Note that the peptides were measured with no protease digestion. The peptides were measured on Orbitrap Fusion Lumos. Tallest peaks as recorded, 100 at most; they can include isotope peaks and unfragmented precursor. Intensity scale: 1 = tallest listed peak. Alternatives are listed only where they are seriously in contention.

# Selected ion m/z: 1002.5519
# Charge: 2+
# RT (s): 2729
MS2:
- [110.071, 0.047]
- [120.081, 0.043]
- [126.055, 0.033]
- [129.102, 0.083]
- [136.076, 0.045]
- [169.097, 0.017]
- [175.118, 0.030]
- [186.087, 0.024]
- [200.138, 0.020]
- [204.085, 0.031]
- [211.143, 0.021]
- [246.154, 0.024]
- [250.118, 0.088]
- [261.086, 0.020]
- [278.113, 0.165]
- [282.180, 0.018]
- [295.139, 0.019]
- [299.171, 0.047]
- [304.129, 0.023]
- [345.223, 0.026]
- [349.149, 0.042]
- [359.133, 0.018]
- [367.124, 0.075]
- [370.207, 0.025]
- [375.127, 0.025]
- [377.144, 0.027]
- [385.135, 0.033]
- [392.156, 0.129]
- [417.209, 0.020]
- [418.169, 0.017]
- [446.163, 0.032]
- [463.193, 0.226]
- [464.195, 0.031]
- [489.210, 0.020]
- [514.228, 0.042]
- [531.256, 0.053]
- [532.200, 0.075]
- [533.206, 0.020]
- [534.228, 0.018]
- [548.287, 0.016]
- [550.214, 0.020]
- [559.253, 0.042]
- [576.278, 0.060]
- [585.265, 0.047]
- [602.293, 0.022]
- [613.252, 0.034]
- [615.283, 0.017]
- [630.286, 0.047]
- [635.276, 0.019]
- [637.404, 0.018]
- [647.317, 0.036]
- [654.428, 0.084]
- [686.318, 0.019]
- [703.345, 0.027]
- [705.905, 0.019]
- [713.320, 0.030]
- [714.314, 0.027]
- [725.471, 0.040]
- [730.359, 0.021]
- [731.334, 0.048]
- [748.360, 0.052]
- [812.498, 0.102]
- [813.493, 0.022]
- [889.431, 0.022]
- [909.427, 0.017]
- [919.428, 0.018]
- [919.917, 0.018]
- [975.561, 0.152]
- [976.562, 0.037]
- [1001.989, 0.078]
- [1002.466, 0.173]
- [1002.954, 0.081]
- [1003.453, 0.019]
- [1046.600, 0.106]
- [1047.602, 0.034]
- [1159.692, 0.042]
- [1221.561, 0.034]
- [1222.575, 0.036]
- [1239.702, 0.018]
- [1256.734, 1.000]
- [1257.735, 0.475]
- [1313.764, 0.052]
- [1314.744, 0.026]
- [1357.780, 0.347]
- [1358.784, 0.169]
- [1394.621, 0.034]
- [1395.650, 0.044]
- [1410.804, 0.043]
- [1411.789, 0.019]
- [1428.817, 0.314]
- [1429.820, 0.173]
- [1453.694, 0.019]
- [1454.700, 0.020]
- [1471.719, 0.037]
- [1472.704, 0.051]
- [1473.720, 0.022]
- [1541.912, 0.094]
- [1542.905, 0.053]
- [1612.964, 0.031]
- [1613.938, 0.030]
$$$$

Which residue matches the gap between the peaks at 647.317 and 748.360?
The residue matching the gap of 101.043 is threonine (T), residue mass 101.048.

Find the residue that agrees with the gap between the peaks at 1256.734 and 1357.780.
The spacing of 101.046 matches threonine (T), whose residue mass is 101.048.

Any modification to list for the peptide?
No modification to report.

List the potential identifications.
NYNALATPLAYSAPLVVAR
Match confidence: 0.99

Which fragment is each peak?
136.076 -> immonium Y | 169.097 -> internal AP | 175.118 -> y1+ | 186.087 -> internal NA | 211.143 -> internal PL | 246.154 -> y2+ | 250.118 -> a2+ | 261.086 -> b2-NH3+ | 278.113 -> b2+ | 282.180 -> internal PLA | 299.171 -> internal NAL | 345.223 -> y3+ | 349.149 -> internal YNA | 370.207 -> internal NALA | 375.127 -> b3-NH3+ | 392.156 -> b3+ | 446.163 -> b4-NH3+ | 463.193 -> b4+ | 464.195 -> b4+ isotope | 559.253 -> b5-NH3+ | 576.278 -> b5+ | 630.286 -> b6-NH3+ | 637.404 -> y6-NH3+ | 647.317 -> b6+ | 654.428 -> y6+ | 705.905 -> y14-H2O++ | 725.471 -> y7+ | 731.334 -> b7-NH3+ | 748.360 -> b7+ | 812.498 -> y8+ | 975.561 -> y9+ | 976.562 -> y9+ isotope | 1046.600 -> y10+ | 1047.602 -> y10+ isotope | 1159.692 -> y11+ | 1239.702 -> y12-NH3+ | 1256.734 -> y12+ | 1257.735 -> y12+ isotope | 1357.780 -> y13+ | 1358.784 -> y13+ isotope | 1410.804 -> y14-H2O+ | 1411.789 -> y14-NH3+ | 1428.817 -> y14+ | 1429.820 -> y14+ isotope | 1541.912 -> y15+ | 1542.905 -> y15+ isotope

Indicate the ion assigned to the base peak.
The ion at m/z 1256.734 is y12+, corresponding to the last 12 residues (PLAYSAPLVVAR), charge 1+.